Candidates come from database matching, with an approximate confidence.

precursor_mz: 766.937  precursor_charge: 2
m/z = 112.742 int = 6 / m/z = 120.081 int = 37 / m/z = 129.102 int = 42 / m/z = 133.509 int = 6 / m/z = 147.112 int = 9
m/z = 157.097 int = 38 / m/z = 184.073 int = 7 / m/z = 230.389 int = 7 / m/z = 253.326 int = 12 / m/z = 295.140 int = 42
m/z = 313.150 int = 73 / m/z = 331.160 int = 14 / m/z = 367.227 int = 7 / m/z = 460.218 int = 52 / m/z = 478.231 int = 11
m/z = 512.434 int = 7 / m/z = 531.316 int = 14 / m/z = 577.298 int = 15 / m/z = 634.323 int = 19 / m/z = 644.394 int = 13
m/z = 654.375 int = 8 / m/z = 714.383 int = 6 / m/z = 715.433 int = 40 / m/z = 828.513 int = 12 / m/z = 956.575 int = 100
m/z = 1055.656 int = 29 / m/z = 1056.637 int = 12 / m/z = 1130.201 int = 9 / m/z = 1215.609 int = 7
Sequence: [Carbamyl]-LSSFVGAIAIGDLVK
How sure: 0.90
Mods: carbamylation on the N-terminus
Monoisotopic mass: 1531.8610 Da
Backbone bonds with an ion: 10 of 14
From protein: T-complex protein 1 subunit beta (NEMVEDRAFT_v1g191440, A7SMT1)
Protein positions: 24-38
Measured neutral mass: 1531.859 Da
Ion assignments:
ion	m/z
immonium F	120.081
a1	129.102
y1	147.112
b1	157.097
b3-H2O	313.150
b3	331.160
b4-H2O	460.218
b4	478.231
y5	531.316
b5	577.298
b6	634.323
y6	644.394
y7	715.433
y8	828.513
y10	956.575
y11	1055.656

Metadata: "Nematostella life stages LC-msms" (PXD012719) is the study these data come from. Species: Nematostella vectensis. The sample was digested using trypsin. Measurements were performed with Q Exactive as the instrument. The software merged each recognised isotope cluster into one peak at charge 1.